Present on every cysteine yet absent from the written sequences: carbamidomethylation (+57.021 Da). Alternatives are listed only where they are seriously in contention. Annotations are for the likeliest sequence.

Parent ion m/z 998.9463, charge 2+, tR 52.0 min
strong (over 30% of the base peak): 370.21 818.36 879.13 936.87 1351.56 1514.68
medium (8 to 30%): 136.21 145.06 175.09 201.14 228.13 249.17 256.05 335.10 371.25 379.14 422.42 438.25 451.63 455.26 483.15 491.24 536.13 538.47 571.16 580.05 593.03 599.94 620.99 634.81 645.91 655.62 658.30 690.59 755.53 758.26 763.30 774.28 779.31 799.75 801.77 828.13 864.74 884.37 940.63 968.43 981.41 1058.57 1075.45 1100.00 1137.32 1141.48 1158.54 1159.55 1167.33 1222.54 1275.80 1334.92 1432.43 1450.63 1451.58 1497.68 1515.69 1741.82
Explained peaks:
136.21	imm Y
175.09	y1
228.13	a2
256.05	b2
335.10	y2
370.21	b3
371.25	b3 iso1
455.26	a4
483.15	b4
491.24	y4
538.47	y10 2+
758.26	b6-NH3
818.36	y8
1075.45	y10
1222.54	y11
1351.56	y12
1514.68	y13
1515.69	y13 iso1
1741.82	y15
Likeliest peptide: (+26.02)-TQNIYEM(+15.99)QEAGAQGVCR
How sure: fairly confident
Could also be: none
Mods: an acetaldehyde adduct on the N-terminus and oxidation on M7 | Monoisotopic mass: 1995.8779 Da | Bond coverage: 10 of 16

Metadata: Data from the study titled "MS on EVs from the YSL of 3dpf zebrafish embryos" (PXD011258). The material is from Danio rerio. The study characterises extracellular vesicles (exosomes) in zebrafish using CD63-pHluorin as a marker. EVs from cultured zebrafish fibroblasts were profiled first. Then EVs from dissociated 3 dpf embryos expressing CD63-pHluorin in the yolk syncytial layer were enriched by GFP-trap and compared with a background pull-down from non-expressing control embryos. Experimental condition: material: extracellular vesicles. Enzymatic digestion was performed using trypsin. For these measurements the instrument was LTQ Orbitrap and fragmentation was done by HCD. Low-resolution MS/MS; allow 0.5 m/z on fragment masses.